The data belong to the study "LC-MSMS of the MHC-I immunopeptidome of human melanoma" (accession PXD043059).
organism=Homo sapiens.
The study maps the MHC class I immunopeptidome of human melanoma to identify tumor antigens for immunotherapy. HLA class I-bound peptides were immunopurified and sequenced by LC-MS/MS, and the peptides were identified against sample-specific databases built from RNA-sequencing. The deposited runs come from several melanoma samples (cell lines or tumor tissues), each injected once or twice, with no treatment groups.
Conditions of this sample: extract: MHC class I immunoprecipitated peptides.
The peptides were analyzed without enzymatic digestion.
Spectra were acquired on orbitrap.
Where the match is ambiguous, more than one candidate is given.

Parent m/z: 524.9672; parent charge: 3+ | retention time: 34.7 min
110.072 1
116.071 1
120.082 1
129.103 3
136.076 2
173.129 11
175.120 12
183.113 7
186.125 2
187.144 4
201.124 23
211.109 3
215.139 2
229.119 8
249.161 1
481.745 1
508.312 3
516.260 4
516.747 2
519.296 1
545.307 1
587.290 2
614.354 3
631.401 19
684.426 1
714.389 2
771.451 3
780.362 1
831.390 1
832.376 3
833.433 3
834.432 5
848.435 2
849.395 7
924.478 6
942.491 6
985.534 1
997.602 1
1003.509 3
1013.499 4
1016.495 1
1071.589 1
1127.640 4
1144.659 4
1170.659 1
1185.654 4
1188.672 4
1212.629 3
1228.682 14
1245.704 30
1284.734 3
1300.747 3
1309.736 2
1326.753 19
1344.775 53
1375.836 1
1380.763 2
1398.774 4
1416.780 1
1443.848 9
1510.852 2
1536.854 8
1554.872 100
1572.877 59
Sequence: EVVTEIRDKATRR
Chance of being right: 99%
Runners-up: none close
Chemical formula: C65H117N23O22; Share of listed intensity explained: 56%; Bond coverage: 7 of 12; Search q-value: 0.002; Protein: RNA-binding protein NOB1 (NOB1, Q9ULX3); Residues: 32-44; Species: Homo sapiens; Residues whose order the peaks leave open: I6-D8, K9-R12
Peak assignments:
175.120 y1
201.124 a2
211.109 b2-H2O
229.119 b2
508.312 y8(2+)
519.296 precursor-NH3(3+)
614.354 y10-H2O(2+)
631.401 y5
924.478 b8-H2O
942.491 b8
997.602 y8-H2O
1127.640 y9-NH3
1144.659 y9
1228.682 y10-NH3
1245.704 y10
1326.753 y11-H2O
1344.775 y11
1380.763 b12-H2O
1398.774 b12
1443.848 y12
1572.877 precursor